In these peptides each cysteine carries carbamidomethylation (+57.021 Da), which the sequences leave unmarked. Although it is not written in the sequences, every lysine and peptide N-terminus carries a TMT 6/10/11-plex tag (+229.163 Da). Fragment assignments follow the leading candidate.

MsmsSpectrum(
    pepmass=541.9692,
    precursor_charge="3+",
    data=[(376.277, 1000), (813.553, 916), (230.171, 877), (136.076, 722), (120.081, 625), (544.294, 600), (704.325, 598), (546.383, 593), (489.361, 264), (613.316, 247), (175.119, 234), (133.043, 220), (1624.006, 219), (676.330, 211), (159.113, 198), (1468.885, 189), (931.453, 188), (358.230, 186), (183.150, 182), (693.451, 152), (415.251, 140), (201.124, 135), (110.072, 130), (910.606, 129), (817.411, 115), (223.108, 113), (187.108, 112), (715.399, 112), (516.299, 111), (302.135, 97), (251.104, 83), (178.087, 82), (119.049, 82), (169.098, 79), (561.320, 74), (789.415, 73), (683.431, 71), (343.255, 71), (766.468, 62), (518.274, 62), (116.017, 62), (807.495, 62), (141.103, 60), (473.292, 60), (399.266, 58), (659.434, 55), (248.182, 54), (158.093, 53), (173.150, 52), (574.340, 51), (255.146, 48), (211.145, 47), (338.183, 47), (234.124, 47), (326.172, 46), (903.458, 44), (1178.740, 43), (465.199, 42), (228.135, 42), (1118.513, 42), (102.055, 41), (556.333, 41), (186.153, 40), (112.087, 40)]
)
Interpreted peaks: 102.055 [imm E]; 120.081 [imm F]; 133.043 [imm C(cam)]; 228.135 [int LN]; 230.171 [tag ion]; 358.230 [b1]; 376.277 [y1]; 415.251 [b2]; 489.361 [y2]; 516.299 [a3]; 544.294 [b3]; 546.383 [y3]; 676.330 [a4]; 693.451 [y4]; 704.325 [b4]; 789.415 [a5]; 807.495 [y5]; 817.411 [b5]; 903.458 [a6]; 931.453 [b6]; 1118.513 [b8-NH3]
Assignment: QGECLNFGIK
ID confidence: secure, 99%
Modifications: only the fixed ones; Molecular formula: C66[13C]8H120N16[15N]2O20S; Calculated mass: 1622.8856 Da; Explained intensity: 54%; Taxon: Homo sapiens; Order taken from the database: none

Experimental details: Derived from Homo sapiens. Recorded for this sample: strain: iPSC line with NKX2-1 GFP and SFTPC tdTomato reporters; material: iPSC-derived alveolar epithelial type 2 cells; genotype: doxycycline-inducible KRAS G12D in AAVS1; extract: whole proteome; tmt mix: doxycycline vs vehicle. The digesting enzyme was trypsin. The measurements were made on Q Exactive HF-X. Fragments with a clear isotope pattern were recalculated as singly charged ions.